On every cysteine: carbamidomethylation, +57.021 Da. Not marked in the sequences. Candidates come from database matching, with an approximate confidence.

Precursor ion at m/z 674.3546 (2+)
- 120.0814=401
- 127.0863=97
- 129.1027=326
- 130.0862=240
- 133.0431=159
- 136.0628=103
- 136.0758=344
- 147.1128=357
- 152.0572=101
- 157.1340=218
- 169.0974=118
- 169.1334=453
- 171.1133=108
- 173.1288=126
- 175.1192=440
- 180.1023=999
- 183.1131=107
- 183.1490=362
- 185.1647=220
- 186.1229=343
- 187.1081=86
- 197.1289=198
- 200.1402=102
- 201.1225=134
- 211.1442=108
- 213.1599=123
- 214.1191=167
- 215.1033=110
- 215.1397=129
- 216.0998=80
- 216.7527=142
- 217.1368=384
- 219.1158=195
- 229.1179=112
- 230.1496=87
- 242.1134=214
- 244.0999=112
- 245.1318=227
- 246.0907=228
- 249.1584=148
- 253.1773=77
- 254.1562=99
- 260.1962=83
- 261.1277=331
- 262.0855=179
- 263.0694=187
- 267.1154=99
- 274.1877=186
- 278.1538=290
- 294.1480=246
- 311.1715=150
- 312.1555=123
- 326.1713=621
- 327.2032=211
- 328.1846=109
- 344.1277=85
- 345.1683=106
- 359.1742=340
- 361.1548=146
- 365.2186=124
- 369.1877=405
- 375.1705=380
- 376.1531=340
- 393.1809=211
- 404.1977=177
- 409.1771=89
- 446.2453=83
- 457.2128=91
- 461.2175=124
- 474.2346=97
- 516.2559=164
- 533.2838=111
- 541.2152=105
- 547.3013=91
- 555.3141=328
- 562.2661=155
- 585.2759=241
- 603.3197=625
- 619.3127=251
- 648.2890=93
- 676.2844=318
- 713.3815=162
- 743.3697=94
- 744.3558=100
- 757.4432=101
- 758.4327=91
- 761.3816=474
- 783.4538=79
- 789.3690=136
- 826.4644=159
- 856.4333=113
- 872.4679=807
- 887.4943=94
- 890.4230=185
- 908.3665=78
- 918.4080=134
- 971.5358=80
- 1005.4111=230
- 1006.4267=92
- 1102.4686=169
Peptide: IM(+15.99)NVLGTPIDMK
How sure: 0.99
Other possibilities: -
Modifications: oxidation on M2 | Bond coverage: 8 of 11 | Taxon: Proteus mirabilis | Residues the ladder does not order: I1-M2, G6-T7, P8-I9
Marked peaks:
| m/z | ion |
|---|---|
| 603.3197 | y5 |
| 761.3816 | y7 |
| 375.1705 | b3 |
| 147.1128 | y1 |
| 376.1531 | y3-17 |
| 261.1277 | b2 |
| 129.1027 | y1-18 |
| 278.1538 | y2 |
| 130.0862 | y1-17 |
| 393.1809 | y3 |
| 197.1289 | b2-64 |
| 311.1715 | b3-64 |
| 744.3558 | y7-17 |
| 474.2346 | b4 |
| 743.3697 | y7-18 |
| 457.2128 | b4-17 |
| 446.2453 | a4 |

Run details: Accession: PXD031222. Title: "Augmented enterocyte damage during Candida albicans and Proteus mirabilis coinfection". The study covers Candida albicans and Proteus mirabilis HI4320. Sample details: strain: HI4320; medium: KBM cell culture medium; treatment: none (unconditioned medium); time: 5 h. Digestion: trypsin. Mass spectrometer: Q Exactive HF.